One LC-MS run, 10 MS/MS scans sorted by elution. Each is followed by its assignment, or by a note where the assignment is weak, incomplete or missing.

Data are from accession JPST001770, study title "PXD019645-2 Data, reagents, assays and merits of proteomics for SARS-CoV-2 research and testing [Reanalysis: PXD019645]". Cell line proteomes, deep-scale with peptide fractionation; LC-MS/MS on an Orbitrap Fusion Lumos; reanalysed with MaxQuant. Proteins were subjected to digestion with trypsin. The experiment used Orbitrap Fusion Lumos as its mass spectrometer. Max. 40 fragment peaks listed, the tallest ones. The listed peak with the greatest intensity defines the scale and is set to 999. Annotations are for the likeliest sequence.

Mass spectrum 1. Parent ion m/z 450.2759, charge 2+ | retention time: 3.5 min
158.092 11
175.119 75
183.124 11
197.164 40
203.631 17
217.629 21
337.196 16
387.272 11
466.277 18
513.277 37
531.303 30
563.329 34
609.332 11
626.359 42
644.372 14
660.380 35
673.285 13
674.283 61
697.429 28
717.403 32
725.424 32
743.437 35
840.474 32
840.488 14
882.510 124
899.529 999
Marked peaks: 175.119: y1; 626.359: b5; 513.277: b4; 743.437: y6; 725.424: b6; 697.429: a6; 644.372: y5; 387.272: y3; 609.332: b5-NH3; 158.092: y1-NH3
Candidate sequences:
- RVQEIVR: 90%

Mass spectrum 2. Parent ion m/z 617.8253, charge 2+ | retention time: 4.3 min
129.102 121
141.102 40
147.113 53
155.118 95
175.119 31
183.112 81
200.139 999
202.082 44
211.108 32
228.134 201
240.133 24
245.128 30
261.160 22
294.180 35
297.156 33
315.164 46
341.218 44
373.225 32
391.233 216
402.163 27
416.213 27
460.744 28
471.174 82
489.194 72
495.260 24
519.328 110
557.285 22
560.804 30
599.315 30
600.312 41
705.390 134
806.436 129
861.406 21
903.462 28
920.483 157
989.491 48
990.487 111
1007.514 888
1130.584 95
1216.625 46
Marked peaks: 200.139: a2; 1007.514: y9; 391.233: y3; 228.134: b2; 920.483: y8; 705.390: y6; 806.436: y7; 129.102: y1-H2O; 990.487: y9-NH3; 519.328: y4; 147.113: y1; 315.164: b3; 202.082: SN internal; 294.180: y2; 297.156: b3-H2O; 211.108: b2-NH3; 373.225: y3-H2O; 245.128: PF internal; 560.804: y10^2; 903.462: y8-NH3; 460.744: y8^2; 416.213: ISNT internal; 402.163: NTGE internal; 495.260: y9-H2O^2
Candidate sequences:
- NISNTGEKPFK: 99%

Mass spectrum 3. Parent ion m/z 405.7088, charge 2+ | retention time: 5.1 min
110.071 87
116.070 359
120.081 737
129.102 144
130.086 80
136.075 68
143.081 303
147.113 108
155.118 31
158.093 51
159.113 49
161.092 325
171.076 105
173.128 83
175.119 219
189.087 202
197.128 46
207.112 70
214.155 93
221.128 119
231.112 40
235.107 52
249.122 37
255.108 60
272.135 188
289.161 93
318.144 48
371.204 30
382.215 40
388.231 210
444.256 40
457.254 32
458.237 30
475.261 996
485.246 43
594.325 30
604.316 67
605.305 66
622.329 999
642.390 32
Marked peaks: 622.329: y5; 475.261: y4; 120.081: immonium F; 161.092: a2; 175.119: y1; 388.231: y3; 189.087: b2; 272.135: y2-NH3; 221.128: TF-CO internal; 171.076: b2-H2O; 289.161: y2; 207.112: FS-CO internal; 604.316: y5-H2O; 605.305: y5-NH3; 235.107: FS internal; 158.093: y1-NH3; 318.144: b3-H2O; 231.112: TF-H2O internal; 249.122: TF internal; 457.254: y4-H2O; 458.237: y4-NH3; 371.204: y3-NH3
Candidate sequences:
- STFSVNR: 99%

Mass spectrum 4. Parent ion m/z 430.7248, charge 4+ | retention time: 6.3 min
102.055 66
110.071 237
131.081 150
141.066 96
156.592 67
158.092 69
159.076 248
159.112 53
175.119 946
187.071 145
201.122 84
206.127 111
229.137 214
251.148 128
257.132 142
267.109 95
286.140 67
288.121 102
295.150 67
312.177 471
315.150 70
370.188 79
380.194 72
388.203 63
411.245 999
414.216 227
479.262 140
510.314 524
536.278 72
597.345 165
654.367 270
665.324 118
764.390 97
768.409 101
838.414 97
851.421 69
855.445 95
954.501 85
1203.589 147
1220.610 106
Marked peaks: 411.245: y3; 175.119: y1; 510.314: y4; 312.177: y2; 654.367: y6; 159.076: b2; 110.071: immonium H; 597.345: y5; 131.081: a2; 1203.589: y11-NH3; 187.071: GE internal; 479.262: EVLH internal; 251.148: LH internal; 206.127: y3^2; 1220.610: y11; 288.121: b3; 768.409: y7; 838.414: y8-NH3; 141.066: b2-H2O; 267.109: HE internal; 855.445: y8; 380.194: LHE internal; 158.092: y1-NH3; 156.592: y2^2; 286.140: GEV internal; 295.150: y2-NH3; 102.055: immonium E
Candidate sequences:
- TGEVLHEVSNGSVVHR: 99%

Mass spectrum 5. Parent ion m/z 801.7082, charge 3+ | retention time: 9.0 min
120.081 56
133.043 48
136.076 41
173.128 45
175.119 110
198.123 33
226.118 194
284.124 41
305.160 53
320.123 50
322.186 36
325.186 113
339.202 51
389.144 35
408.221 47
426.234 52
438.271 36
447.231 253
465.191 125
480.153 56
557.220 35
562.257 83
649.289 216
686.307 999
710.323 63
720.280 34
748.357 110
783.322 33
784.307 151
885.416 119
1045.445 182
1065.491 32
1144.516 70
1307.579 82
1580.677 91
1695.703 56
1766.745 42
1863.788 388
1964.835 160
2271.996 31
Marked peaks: -
Candidate sequences: no confident match

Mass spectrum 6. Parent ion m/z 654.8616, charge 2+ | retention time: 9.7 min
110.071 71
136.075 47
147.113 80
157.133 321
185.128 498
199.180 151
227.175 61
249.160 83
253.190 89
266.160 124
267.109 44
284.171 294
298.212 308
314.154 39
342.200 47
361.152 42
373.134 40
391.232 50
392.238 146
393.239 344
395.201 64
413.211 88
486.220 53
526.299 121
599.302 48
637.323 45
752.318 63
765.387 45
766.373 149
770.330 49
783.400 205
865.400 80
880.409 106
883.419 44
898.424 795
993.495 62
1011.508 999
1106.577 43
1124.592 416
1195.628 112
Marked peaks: 1011.508: y8; 898.424: y7; 185.128: b2; 1124.592: y9; 157.133: a2; 298.212: b3; 284.171: y2; 783.400: y6; 199.180: IL-CO internal; 766.373: y6-NH3; 266.160: y2-H2O; 526.299: y4; 1195.628: y10; 880.409: y7-H2O; 413.211: y3; 147.113: y1; 110.071: immonium H; 395.201: y3-H2O; 993.495: y8-H2O; 227.175: IL internal; 486.220: LDQE internal; 342.200: ILD internal; 637.323: y5-H2O; 765.387: y6-H2O; 267.109: EH internal; 1106.577: y9-H2O; 373.134: DQE internal
Candidate sequences:
- LAILDQELEHK: 99%

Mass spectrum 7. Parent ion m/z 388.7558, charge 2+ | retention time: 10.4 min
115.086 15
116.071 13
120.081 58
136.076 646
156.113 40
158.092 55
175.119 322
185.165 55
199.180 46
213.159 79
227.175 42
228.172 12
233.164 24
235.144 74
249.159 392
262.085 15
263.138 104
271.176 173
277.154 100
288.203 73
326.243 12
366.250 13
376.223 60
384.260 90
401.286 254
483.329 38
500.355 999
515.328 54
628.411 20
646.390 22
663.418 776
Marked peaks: -
Candidate sequences: unidentified

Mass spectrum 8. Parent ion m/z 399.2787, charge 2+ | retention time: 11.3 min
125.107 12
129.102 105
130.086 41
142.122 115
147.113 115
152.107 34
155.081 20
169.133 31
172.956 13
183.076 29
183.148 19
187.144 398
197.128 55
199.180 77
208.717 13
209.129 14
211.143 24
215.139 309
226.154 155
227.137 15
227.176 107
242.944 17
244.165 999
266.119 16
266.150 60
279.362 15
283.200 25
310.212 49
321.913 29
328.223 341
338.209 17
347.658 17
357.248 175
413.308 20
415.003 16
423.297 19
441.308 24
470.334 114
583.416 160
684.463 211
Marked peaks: 244.165: y2; 187.144: a2; 328.223: b3; 215.139: b2; 684.463: y6; 357.248: y3; 583.416: y5; 226.154: y2-H2O; 147.113: y1; 470.334: y4; 227.176: IL internal; 129.102: y1-H2O; 199.180: IL-CO internal; 197.128: b2-H2O; 310.212: b3-H2O; 130.086: y1-NH3; 211.143: LP internal; 441.308: b4; 413.308: a4; 183.148: LP-CO internal; 423.297: b4-H2O; 227.137: y2-NH3
Candidate sequences:
- ITILLPK: 99%

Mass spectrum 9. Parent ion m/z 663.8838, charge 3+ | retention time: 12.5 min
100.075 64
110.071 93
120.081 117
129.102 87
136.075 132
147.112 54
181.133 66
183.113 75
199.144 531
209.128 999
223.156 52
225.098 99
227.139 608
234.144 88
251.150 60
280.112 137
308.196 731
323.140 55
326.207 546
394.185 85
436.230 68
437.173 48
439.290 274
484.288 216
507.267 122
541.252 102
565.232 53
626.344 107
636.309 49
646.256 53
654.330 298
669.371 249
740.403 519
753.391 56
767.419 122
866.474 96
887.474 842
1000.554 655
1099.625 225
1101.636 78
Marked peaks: -
Candidate sequences: not identified

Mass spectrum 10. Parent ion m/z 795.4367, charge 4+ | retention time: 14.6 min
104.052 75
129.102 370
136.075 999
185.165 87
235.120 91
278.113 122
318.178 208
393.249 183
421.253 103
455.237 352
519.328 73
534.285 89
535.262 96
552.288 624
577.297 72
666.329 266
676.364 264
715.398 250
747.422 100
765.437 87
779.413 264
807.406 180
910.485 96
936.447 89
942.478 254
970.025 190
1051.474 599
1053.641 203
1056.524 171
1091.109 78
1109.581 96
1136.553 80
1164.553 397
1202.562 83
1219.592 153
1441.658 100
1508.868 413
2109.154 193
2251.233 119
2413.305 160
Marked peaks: 136.075: immonium Y; 1508.868: y14; 129.102: y1-H2O; 715.398: y7; 1053.641: y10; 2109.154: y20; 970.025: y18^2; 2251.233: y22; 747.422: b7-H2O; 910.485: b8-H2O; 1109.581: b11-H2O; 765.437: b7; 104.052: immonium M; 519.328: b5-H2O
Candidate sequences:
- QPVIVPMYAAGLGMLEPTKEPLKPLSAAEK: 60%
- none of these: 40%